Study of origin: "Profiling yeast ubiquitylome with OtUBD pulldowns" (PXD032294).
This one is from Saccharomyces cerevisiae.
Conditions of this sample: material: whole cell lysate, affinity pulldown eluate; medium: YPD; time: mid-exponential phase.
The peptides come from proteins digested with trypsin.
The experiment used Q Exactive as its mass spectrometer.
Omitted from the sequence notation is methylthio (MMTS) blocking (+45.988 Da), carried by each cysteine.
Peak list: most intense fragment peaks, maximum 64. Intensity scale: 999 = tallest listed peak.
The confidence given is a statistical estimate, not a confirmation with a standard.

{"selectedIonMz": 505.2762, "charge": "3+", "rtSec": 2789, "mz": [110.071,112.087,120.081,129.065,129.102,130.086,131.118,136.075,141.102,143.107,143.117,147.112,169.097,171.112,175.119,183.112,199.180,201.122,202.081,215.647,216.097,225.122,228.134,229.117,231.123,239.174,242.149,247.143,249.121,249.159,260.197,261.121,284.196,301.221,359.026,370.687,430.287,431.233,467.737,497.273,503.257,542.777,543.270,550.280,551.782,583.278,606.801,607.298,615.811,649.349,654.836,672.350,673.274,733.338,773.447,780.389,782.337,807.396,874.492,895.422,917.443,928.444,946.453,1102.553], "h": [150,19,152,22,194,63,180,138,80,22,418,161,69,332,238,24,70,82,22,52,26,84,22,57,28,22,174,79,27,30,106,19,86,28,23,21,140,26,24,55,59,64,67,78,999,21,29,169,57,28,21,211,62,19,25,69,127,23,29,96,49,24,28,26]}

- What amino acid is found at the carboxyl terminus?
  R, arginine.

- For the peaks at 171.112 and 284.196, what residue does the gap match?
  For a gap of 113.084, the match is leucine or isoleucine (L/I), with residue mass 113.084.

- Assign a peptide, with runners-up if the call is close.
  AVLQPASNSTDVRR
Probability: 99%
Also possible: none

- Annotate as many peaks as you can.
  112.087	R-NH3 immonium
141.102	int. PA-CO
143.117	a2
169.097	int. PA
171.112	b2
175.119	y1
202.081	int. SN
215.647	y3++
242.149	int. LQ
284.196	b3
430.287	y3
467.737	y8++
503.257	y9++
542.777	y10-H2O++
543.270	y10-NH3++
551.782	y10++
606.801	y11-H2O++
607.298	y11-NH3++
615.811	y11++
672.350	y12++
917.443	y8-NH3
1102.553	y10

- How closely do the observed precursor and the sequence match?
  Computed m/z 505.2742, giving +3.9 ppm error.

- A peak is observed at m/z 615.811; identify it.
  m/z 615.811 is assigned as y11++, that is, the last 11 residues (QPASNSTDVRR), charge 2+.

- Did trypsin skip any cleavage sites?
  1 altogether: after R13.

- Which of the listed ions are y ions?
  y1, y3, y8, y9, y10, y11 and y12.